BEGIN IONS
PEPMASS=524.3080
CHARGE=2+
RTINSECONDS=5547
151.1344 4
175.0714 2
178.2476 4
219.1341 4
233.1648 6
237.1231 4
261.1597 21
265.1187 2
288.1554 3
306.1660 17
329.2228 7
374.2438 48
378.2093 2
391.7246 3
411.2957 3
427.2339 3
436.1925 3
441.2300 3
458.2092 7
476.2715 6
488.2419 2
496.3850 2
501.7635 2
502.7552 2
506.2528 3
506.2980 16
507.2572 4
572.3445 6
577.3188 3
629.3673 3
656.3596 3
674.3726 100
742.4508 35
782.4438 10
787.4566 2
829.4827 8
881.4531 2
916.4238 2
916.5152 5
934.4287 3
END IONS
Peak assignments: y2 at 219.1341 | y3 at 306.1660 | y5 at 476.2715 | y6 at 577.3188 | y7 at 674.3726 | y8 at 787.4566 | b2 at 261.1597 | b3 at 374.2438 | b5 at 572.3445 | b6 at 629.3673 | b7 at 742.4508 | b8 at 829.4827 | b9 at 916.5152 | y3-H2O at 288.1554 | y7-H2O at 656.3596 | a2 at 233.1648 | int. SS at 175.0714
Putative peptide: FLLPTGLSSL 99%
Modifications: none
Theoretical neutral mass: 1046.6012 Da
Matched intensity: 74%
Bond coverage: 8 of 9
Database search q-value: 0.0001
Taxon: Homo sapiens
Order taken from the database: F1-L2

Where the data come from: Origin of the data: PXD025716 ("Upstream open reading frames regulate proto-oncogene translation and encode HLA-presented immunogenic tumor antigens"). The sample was taken from Homo sapiens. Conditions of this sample: material: CD34-enriched hematopoietic progenitor cells from mobilized blood; clinical group: benign (no hematological malignancy); extract: HLA class I peptides (W6/32 immunoaffinity); method: nano-LC-MS/MS, Orbitrap Fusion Lumos, CID, positive. No protease digestion was performed before the peptides were measured. Ion dissociation was performed by CID.